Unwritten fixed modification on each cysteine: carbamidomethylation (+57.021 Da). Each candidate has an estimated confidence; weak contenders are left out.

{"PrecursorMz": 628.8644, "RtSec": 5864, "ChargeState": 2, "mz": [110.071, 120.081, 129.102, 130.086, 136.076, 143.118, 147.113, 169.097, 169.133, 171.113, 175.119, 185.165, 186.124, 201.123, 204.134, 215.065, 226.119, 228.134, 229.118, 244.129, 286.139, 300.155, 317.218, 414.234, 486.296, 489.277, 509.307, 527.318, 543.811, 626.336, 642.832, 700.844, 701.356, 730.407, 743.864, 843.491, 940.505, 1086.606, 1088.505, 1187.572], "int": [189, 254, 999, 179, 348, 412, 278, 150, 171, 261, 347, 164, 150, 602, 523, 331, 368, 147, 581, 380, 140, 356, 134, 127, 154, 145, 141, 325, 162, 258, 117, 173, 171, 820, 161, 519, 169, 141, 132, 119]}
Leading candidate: GLDKLGLENIGK (secure)
Mods: none | Formula: C55H97N15O18 | Cleavages seen: 7 of 11 | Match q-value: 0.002 | Measured neutral mass: 1255.714 Da | Specificity: one end was not made by the enzyme | Residues whose order the peaks leave open: G1-L2, G6-N9
Identified fragments: 129.102 y1-H2O+, 730.407 y7+, 204.134 y2+, 843.491 y8+, 143.118 a2+, 300.155 internal GLE, 527.318 b5+, 147.113 y1+, 171.113 b2+, 130.086 y1-NH3+, 940.505 b9+, 543.811 y10++, 486.296 y9++, 186.124 y2-H2O+, 1086.606 y10+, 509.307 b5-H2O+, 286.139 b3+, 317.218 y3+, 414.234 b4+

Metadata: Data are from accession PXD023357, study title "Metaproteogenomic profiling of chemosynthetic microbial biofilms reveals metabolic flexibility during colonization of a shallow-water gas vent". Sample conditions: organism: microbial mat metagenome (Epsilon- and Gammaproteobacteria); material: filamentous microbial biofilm; setting: shallow-water marine gas vent, about 3 m depth; extract: total protein, Laemmli buffer and urea, in-gel trypsin digest; method: label-free nanoLC-MS/MS, C18, Q Exactive HF, data-dependent acquisition. Proteolytic enzyme: trypsin.